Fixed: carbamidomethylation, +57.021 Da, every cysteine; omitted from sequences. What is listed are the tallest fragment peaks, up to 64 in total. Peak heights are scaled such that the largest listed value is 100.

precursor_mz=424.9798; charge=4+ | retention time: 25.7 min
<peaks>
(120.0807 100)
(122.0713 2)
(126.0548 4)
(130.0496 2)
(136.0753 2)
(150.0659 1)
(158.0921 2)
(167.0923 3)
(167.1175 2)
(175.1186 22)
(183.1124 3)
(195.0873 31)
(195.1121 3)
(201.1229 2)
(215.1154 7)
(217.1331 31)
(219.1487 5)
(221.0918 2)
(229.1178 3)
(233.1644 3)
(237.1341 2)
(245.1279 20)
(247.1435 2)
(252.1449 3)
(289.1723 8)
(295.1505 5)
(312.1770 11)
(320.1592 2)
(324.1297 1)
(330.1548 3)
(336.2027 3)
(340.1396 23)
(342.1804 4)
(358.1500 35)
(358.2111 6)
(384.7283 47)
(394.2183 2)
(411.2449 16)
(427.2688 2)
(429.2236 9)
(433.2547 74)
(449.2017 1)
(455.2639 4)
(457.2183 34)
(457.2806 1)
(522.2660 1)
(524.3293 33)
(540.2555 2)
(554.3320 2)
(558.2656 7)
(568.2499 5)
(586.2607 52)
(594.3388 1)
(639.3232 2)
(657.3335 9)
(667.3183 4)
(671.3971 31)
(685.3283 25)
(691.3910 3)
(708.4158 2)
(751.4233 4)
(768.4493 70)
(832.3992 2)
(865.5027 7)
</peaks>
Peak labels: imm(F) at 120.0807, imm(Y) at 136.0753, y1-17 at 158.0921, a2 at 167.0923, int(PP-28) at 167.1175, y1 at 175.1186, b2 at 195.0873, int(PP) at 195.1121, int(VE-28) at 201.1229, int(FP-28) at 217.1331, int(VF-28) at 219.1487, int(GY) at 221.0918, int(VE) at 229.1178, int(VH) at 237.1341, int(FP) at 245.1279, int(VF) at 247.1435, y7^3+ at 289.1723, y2-17 at 295.1505, y2 at 312.1770, int(GYV) at 320.1592, a3 at 330.1548, y5^2+ at 336.2027, b3-18 at 340.1396, int(FPP) at 342.1804, b3 at 358.1500, int(PFL) at 358.2111, y6^2+ at 384.7283, y3-17 at 394.2183, y3 at 411.2449, a4 at 429.2236, y7^2+ at 433.2547, int(GYVE) at 449.2017, int(PPFL) at 455.2639, b4 at 457.2183, int(PFLV) at 457.2806, y4 at 524.3293, int(PPFLV) at 554.3320, a5 at 558.2656, b5-18 at 568.2499, b5 at 586.2607, int(PFLVH) at 594.3388, a6 at 657.3335, b6-18 at 667.3183, y5 at 671.3971, b6 at 685.3283, int(PPFLVH) at 691.3910, y6-17 at 751.4233, y6 at 768.4493, b7 at 832.3992, y7 at 865.5027
Best candidate: HGYVEVFPPFLVHR
Confidence in the match: 99%
Runners-up: -
Mods: none; Explained intensity: 96%; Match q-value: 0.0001; Source protein: Serine--tRNA ligase (serS, A3DI04); Residues: 188-201; Organism: Acetivibrio thermocellus; Residues whose order the peaks leave open: H1-G2

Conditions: Conditions of this sample: organism: SEM1b microbial consortium (Ruminiclostridium thermocellum, Coprothermobacter proteolyticus, Methanothermobacter thermautotrophicus and others); material: cells from culture; medium: spruce cellulose medium; time: 18 h. Proteins were proteolysed with trypsin. Peptides were fragmented with HCD and the spectra were recorded on Q Exactive.